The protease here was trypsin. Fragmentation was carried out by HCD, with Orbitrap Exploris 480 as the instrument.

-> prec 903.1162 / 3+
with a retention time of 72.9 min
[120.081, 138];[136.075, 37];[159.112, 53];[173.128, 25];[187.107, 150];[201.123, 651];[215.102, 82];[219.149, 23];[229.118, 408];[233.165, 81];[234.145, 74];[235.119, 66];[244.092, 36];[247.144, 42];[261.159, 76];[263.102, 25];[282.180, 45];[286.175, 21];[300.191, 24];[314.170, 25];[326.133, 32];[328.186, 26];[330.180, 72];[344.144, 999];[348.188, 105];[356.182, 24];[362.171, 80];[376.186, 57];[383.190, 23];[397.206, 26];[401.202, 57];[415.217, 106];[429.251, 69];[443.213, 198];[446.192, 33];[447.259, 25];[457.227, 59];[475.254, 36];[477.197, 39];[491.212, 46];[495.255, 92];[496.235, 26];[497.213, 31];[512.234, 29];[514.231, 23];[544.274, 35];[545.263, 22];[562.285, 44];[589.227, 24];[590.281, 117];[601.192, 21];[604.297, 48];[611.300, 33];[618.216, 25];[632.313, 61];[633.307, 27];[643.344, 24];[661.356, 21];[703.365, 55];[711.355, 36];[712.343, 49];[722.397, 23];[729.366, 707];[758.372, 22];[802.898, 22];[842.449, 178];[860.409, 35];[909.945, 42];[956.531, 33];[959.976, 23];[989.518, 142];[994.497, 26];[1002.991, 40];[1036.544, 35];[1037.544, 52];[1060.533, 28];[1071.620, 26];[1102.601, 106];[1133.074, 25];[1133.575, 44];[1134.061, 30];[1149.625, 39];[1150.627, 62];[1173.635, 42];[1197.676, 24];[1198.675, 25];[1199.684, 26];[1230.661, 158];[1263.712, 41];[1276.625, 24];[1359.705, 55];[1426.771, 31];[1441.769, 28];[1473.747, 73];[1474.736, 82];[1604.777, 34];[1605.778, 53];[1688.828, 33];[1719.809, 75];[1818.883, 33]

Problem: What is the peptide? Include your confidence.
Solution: DLDVFLSVVDMNEGALFLPHFNSK (99%)

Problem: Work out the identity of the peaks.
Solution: immonium F 120.081; internal SV-CO 159.112; internal SV 187.107; a2 201.123; internal DV 215.102; internal VF-CO 219.149; b2 229.118; internal FL-CO 233.165; y2 234.145; internal PH 235.119; internal NE 244.092; internal VF 247.144; internal FL 261.159; internal LSV-H2O 282.180; internal SVV 286.175; internal LSV 300.191; internal VVD 314.170; b3-H2O 326.133; internal LDV 328.186; y3-H2O 330.180; b3 344.144; y3 348.188; y6-H2O++ 356.182; internal DVF 362.171; internal SVVD 401.202; a4 415.217; b4 443.213; internal VFLS 447.259; internal LDVF 475.254; y4 495.255; a5 562.285; b5 590.281; y5 632.313; b6 703.365; y6-H2O 711.355; y6-NH3 712.343; y6 729.366; y14++ 802.898; y7 842.449; y15++ 860.409; y16++ 909.945; y8 989.518; y18++ 1002.991; y9 1102.601; y20++ 1133.074; y20++ iso1 1133.575; y10 1173.635; y11 1230.661; y12 1359.705; y13 1473.747; y14 1604.777; y14 iso1 1605.778; y15 1719.809; y16 1818.883

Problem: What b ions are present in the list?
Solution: b2, b3, b4, b5 and b6.

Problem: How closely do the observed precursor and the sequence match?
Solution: That is an error of -3.5 ppm, since the calculated m/z is 903.1194.

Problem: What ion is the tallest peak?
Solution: That's b3 at m/z 344.144, in other words the first 3 residues (DLD), charge 1+.

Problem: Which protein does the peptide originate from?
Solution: Beta-conglycinin alpha' subunit (CG-1, P11827, Glycine max), residues 451 to 474 (not unique: other genes encoding it, 4).